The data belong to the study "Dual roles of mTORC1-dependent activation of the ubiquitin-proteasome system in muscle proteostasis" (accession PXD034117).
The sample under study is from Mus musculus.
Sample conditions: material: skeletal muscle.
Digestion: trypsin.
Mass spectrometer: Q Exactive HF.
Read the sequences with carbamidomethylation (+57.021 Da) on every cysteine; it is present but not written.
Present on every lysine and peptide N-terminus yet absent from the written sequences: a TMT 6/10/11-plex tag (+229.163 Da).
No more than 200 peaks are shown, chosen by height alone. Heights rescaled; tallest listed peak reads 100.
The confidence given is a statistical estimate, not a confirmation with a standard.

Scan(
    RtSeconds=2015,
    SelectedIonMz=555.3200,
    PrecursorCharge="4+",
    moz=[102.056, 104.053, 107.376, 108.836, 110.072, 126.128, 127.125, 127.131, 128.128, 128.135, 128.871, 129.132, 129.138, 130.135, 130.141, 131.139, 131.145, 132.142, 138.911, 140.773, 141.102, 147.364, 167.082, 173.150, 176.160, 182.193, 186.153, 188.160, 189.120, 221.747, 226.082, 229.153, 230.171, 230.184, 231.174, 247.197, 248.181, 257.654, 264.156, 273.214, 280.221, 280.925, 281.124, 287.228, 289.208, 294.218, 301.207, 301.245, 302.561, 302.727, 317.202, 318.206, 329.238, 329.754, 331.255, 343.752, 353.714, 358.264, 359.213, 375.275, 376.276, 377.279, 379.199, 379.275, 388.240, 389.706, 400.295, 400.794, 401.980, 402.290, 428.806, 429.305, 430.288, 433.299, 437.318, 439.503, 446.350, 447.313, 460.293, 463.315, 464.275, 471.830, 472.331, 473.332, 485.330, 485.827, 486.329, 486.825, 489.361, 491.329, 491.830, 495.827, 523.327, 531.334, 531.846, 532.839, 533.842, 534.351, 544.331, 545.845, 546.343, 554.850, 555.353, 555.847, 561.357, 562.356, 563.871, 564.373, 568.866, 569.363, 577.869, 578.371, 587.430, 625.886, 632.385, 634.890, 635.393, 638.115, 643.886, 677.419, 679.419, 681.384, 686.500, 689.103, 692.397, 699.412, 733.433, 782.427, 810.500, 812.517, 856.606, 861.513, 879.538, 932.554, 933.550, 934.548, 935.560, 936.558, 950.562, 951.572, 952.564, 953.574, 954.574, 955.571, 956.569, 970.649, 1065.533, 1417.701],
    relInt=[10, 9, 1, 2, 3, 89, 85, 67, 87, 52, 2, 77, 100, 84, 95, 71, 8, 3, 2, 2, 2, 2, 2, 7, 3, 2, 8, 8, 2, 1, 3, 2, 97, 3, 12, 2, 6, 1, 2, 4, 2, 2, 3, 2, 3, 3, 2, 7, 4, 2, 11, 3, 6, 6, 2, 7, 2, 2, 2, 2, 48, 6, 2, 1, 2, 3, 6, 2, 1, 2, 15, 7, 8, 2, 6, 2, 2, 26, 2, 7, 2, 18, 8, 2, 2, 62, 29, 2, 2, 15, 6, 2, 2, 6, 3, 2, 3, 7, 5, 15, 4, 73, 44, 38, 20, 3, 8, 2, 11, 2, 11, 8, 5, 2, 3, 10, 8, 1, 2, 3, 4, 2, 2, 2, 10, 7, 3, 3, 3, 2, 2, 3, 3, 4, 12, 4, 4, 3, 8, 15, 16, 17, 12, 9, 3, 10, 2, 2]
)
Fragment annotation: 102.056 imm. E; 104.053 imm. M; 126.128 reporter ion; 127.125 reporter ion; 127.131 reporter ion; 128.128 reporter ion; 128.135 reporter ion; 129.132 reporter ion; 129.138 reporter ion; 130.135 reporter ion; 130.141 reporter ion; 131.139 reporter ion; 131.145 reporter ion; 132.142 reporter ion iso1; 230.171 tag ion; 231.174 tag ion iso1; 294.218 b1 2+; 343.752 b2 2+; 358.264 y1-H2O; 376.276 y1; 377.279 y1 iso1; 400.295 b3 2+; 400.794 b3 2+ iso1; 428.806 b4 2+; 429.305 y2-H2O; 430.288 y2-NH3; 447.313 y2; 485.827 b5 2+; 486.329 b5 2+ iso1; 534.351 b6 2+; 544.331 y3-NH3; 561.357 y3; 562.356 y3 iso1; 568.866 b7-H2O 2+; 569.363 b7-H2O 2+ iso1; 577.869 b7 2+; 578.371 b7 2+ iso1; 587.430 b1; 625.886 b8-H2O 2+; 634.890 b8 2+; 635.393 b8 2+ iso1; 686.500 b2; 692.397 y4; 699.412 b9 2+; 856.606 b4; 970.649 b5
Best match: KVLGNPSNEEMNAK
Match confidence: 0.99
Modifications: only the fixed ones
Theoretical neutral mass: 2217.2396 Da
Precursor mass error: +5.1 ppm
Explained intensity: 70%
Backbone bonds with an ion: 13 of 13
Source protein: Myosin light chain 1/3, skeletal muscle isoform (Myl1, P05977)
Taxon: Mus musculus